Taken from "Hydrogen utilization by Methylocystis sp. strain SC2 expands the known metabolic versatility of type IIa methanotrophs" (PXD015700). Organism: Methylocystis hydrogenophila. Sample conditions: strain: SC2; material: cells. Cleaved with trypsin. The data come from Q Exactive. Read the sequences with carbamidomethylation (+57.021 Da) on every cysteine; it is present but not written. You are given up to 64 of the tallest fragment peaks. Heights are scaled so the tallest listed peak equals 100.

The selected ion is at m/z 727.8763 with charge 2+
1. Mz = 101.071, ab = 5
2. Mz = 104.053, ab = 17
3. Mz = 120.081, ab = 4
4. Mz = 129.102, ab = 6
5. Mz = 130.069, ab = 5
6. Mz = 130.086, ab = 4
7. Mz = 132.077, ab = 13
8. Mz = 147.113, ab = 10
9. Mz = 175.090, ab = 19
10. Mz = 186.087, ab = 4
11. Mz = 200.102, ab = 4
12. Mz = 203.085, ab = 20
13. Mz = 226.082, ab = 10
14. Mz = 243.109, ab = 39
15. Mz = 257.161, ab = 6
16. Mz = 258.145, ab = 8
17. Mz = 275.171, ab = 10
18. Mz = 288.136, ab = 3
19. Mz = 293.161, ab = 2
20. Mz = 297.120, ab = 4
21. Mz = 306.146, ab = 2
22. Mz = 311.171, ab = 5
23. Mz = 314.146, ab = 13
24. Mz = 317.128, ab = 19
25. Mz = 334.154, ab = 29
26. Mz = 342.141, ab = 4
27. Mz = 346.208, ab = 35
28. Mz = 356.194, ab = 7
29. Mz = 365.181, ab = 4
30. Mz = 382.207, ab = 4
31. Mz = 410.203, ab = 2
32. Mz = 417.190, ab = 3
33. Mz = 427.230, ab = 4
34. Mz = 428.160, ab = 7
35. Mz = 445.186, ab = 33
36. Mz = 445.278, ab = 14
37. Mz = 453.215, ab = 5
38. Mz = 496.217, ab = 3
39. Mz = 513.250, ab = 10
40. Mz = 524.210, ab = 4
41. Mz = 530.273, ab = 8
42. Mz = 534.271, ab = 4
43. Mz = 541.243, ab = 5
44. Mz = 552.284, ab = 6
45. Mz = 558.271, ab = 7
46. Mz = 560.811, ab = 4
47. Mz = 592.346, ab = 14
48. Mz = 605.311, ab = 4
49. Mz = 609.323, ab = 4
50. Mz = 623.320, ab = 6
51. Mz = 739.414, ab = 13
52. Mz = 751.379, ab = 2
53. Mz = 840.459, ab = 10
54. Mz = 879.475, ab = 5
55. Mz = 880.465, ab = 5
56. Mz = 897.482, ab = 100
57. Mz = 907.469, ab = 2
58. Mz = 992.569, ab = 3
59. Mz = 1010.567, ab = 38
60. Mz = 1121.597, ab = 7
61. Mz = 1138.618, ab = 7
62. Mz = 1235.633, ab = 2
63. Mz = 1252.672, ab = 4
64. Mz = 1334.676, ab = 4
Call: MANQIGTFFVAQK
Estimated probability: 0.99
Molecular formula: C66H103N17O18S
Theoretical neutral mass: 1453.7388 Da
Error: -0.5 ppm
Bonds covered: 11 of 12
Order not shown by the fragments: M1-A2
Marked peaks:
1. Mz = 101.071, ab = 5, ion = immonium Q
2. Mz = 104.053, ab = 17, ion = immonium M
3. Mz = 120.081, ab = 4, ion = immonium F
4. Mz = 129.102, ab = 6, ion = y1-18
5. Mz = 130.069, ab = 5, ion = ?
6. Mz = 130.086, ab = 4, ion = y1-17
7. Mz = 132.077, ab = 13, ion = ?
8. Mz = 147.113, ab = 10, ion = y1
9. Mz = 175.090, ab = 19, ion = a2
10. Mz = 186.087, ab = 4, ion = AN internal
11. Mz = 200.102, ab = 4, ion = AQ internal
12. Mz = 203.085, ab = 20, ion = b2
13. Mz = 226.082, ab = 10, ion = ?
14. Mz = 243.109, ab = 39, ion = NQ internal
15. Mz = 257.161, ab = 6, ion = y2-18
16. Mz = 258.145, ab = 8, ion = y2-17
17. Mz = 275.171, ab = 10, ion = y2
18. Mz = 288.136, ab = 3, ion = GTF-18 internal
19. Mz = 293.161, ab = 2, ion = ?
20. Mz = 297.120, ab = 4, ion = ?
21. Mz = 306.146, ab = 2, ion = GTF internal
22. Mz = 311.171, ab = 5, ion = ?
23. Mz = 314.146, ab = 13, ion = ANQ internal
24. Mz = 317.128, ab = 19, ion = b3
25. Mz = 334.154, ab = 29, ion = ?
26. Mz = 342.141, ab = 4, ion = ?
27. Mz = 346.208, ab = 35, ion = y3
28. Mz = 356.194, ab = 7, ion = NQI internal
29. Mz = 365.181, ab = 4, ion = ?
30. Mz = 382.207, ab = 4, ion = ?
31. Mz = 410.203, ab = 2, ion = ?
32. Mz = 417.190, ab = 3, ion = a4
33. Mz = 427.230, ab = 4, ion = ANQI internal
34. Mz = 428.160, ab = 7, ion = b4-17
35. Mz = 445.186, ab = 33, ion = b4
36. Mz = 445.278, ab = 14, ion = y4
37. Mz = 453.215, ab = 5, ion = GTFF internal
38. Mz = 496.217, ab = 3, ion = ?
39. Mz = 513.250, ab = 10, ion = ?
40. Mz = 524.210, ab = 4, ion = ?
41. Mz = 530.273, ab = 8, ion = a5
42. Mz = 534.271, ab = 4, ion = ?
43. Mz = 541.243, ab = 5, ion = b5-17
44. Mz = 552.284, ab = 6, ion = ?
45. Mz = 558.271, ab = 7, ion = b5
46. Mz = 560.811, ab = 4, ion = y10-18^2+
47. Mz = 592.346, ab = 14, ion = y5
48. Mz = 605.311, ab = 4, ion = ?
49. Mz = 609.323, ab = 4, ion = ?
50. Mz = 623.320, ab = 6, ion = ?
51. Mz = 739.414, ab = 13, ion = y6
52. Mz = 751.379, ab = 2, ion = ?
53. Mz = 840.459, ab = 10, ion = y7
54. Mz = 879.475, ab = 5, ion = y8-18
55. Mz = 880.465, ab = 5, ion = ?
56. Mz = 897.482, ab = 100, ion = y8
57. Mz = 907.469, ab = 2, ion = ?
58. Mz = 992.569, ab = 3, ion = ?
59. Mz = 1010.567, ab = 38, ion = y9
60. Mz = 1121.597, ab = 7, ion = y10-17
61. Mz = 1138.618, ab = 7, ion = y10
62. Mz = 1235.633, ab = 2, ion = y11-17
63. Mz = 1252.672, ab = 4, ion = y11
64. Mz = 1334.676, ab = 4, ion = ?